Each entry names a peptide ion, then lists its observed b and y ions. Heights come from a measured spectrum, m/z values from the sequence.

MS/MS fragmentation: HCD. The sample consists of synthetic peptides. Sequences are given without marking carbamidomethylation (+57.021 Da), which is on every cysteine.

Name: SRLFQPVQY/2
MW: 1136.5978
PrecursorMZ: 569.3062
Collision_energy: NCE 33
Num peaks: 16
182.081 21 y1+
244.140 3 b2+
252.650 1 b4++
310.140 12 y2+
316.679 16 b5++
357.224 2 b3+
365.206 13 b6++
409.208 1 y3+
414.740 3 b7++
478.769 2 b8++
504.293 14 b4+
506.261 6 y4+
632.352 100 b5+
729.404 4 b6+
828.473 43 b7+
956.531 12 b8+

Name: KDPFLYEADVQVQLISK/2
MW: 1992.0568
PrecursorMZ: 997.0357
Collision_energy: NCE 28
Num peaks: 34
147.113 8 y1+
234.145 44 y2+
244.129 24 b2+
347.229 22 y3+
460.313 25 y4+
488.250 15 b4+
588.372 28 y5+
589.790 2 b10++
601.334 52 b5+
653.819 13 b11++
687.440 17 y6+
703.354 12 b12++
764.398 27 b6+
767.383 24 b13++
815.499 20 y7+
823.925 29 b14++
875.475 100 y15++
893.440 18 b7+
914.567 29 y8+
923.983 9 b16++
932.988 15 y16++
964.477 16 b8+
1029.594 34 y9+
1079.504 23 b9+
1100.631 48 y10+
1178.573 16 b10+
1229.674 47 y11+
1306.631 13 b11+
1392.737 69 y12+
1405.700 14 b12+
1505.821 20 y13+
1533.758 11 b13+
1646.842 3 b14+
1749.942 10 y15+

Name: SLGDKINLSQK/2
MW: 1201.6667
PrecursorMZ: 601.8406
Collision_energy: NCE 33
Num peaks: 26
147.113 46 y1+
201.123 62 b2+
258.145 45 b3+
275.171 17 y2+
362.203 45 y3+
364.701 2 b7++
373.172 16 b4+
415.758 18 y7++
421.243 2 b8++
464.759 3 b9++
473.272 9 y8++
475.287 19 y4+
501.267 13 b5+
501.783 49 y9++
558.325 25 y10++
589.330 60 y5+
614.351 27 b6+
702.414 58 y6+
728.394 38 b7+
830.509 29 y7+
841.478 21 b8+
928.510 12 b9+
945.536 15 y8+
1002.558 100 y9+
1056.568 6 b10+
1115.642 1 y10+

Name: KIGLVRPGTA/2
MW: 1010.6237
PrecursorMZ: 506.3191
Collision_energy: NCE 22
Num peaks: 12
242.186 19 b2+
345.177 6 y4+
412.292 6 b4+
442.272 5 y9++
461.795 3 b9++
501.278 10 y5+
511.360 3 b5+
600.346 18 y6+
667.461 5 b6+
713.430 3 y7+
770.452 100 y8+
883.536 62 y9+